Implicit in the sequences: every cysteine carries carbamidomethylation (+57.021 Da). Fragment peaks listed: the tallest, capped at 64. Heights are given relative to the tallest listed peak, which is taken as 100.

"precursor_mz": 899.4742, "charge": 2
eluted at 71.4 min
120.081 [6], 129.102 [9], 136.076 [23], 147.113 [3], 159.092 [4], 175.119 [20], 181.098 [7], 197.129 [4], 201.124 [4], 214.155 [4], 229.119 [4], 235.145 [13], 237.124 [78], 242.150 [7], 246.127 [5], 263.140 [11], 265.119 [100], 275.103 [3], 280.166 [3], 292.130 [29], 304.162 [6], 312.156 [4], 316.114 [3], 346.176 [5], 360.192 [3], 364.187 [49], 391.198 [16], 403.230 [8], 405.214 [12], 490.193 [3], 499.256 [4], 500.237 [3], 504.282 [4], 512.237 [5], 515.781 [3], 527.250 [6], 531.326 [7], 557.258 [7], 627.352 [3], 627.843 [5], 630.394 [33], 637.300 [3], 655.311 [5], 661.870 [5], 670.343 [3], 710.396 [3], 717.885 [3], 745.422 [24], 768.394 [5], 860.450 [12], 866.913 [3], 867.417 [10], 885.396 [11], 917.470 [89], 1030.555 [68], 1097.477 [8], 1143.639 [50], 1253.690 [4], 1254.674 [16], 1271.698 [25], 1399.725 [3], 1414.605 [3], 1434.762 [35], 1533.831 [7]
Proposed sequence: TYVYQLIGDDVKVER
How sure: 0.99
Precursor mass error: +1.7 ppm | Share of listed intensity explained: 87% | Bonds covered: 13 of 14 | From protein: Vacuolar protein sorting-associated protein 29 (VPS29, Q9UBQ0)
Marked peaks: 136.076 Imm-Y, 175.119 y(1), 201.124 VE-CO internal, 214.155 QL-CO internal, 229.119 VE internal, 235.145 YV-CO internal, 237.124 a(2), 242.150 QL internal, 263.140 YV internal, 265.119 b(2), 292.130 YQ internal, 304.162 y(2), 346.176 b(3)-H2O, 364.187 b(3), 391.198 VYQ internal, 403.230 y(3), 405.214 YQL internal, 499.256 a(4), 504.282 VYQL internal, 515.781 y(9)^2, 527.250 b(4), 531.326 y(4), 627.352 y(11)-H2O^2, 627.843 y(11)-NH3^2, 630.394 y(5), 637.300 b(5)-H2O, 655.311 b(5), 717.885 y(12)^2, 745.422 y(6), 768.394 b(6), 860.450 y(7), 917.470 y(8), 1030.555 y(9), 1143.639 y(10), 1253.690 y(11)-H2O, 1254.674 y(11)-NH3, 1271.698 y(11), 1434.762 y(12), 1533.831 y(13)

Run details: The biological source of the sample is Homo sapiens. Recorded for this sample: clinical group: histologically normal; time: fetal; material: liver; extract: basic reversed-phase peptide fractionation; method: basic reversed-phase fractionation, LTQ Orbitrap Elite; fraction: 16. For these spectra the fragmentation method was HCD.